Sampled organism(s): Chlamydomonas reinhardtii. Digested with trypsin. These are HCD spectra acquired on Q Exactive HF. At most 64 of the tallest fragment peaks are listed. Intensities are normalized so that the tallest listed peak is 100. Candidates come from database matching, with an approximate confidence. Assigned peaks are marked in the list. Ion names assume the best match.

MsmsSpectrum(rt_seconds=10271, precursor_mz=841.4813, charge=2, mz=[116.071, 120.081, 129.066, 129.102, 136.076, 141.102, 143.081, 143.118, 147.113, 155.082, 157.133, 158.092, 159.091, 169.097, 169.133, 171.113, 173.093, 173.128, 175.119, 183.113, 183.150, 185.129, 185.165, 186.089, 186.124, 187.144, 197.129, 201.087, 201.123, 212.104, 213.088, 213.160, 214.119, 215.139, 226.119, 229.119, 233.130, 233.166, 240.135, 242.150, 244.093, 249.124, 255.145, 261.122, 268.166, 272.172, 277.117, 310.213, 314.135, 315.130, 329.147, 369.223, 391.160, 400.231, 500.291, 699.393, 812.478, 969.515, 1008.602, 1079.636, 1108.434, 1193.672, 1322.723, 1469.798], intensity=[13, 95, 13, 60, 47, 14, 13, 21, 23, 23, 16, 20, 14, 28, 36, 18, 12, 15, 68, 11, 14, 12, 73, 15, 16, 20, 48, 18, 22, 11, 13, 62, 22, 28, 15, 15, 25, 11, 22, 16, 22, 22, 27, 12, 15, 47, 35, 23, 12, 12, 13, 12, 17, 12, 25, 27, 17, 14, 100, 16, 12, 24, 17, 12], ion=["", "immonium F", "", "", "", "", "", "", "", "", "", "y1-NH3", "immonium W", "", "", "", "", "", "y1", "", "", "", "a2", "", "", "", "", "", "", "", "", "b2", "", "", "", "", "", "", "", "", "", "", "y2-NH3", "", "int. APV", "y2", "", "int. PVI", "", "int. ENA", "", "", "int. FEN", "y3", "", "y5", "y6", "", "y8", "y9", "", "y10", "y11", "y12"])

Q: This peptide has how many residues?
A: It has 14 residues.

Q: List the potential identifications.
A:
#1 VLFENAPVIWLQPR - 99%

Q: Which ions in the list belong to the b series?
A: b2.

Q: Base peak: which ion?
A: That peak, m/z 1008.602, is y8: the last 8 residues (PVIWLQPR), charge 1+.

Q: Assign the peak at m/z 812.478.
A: You are looking at y6 at m/z 812.478, which corresponds to the last 6 residues (IWLQPR), charge 1+.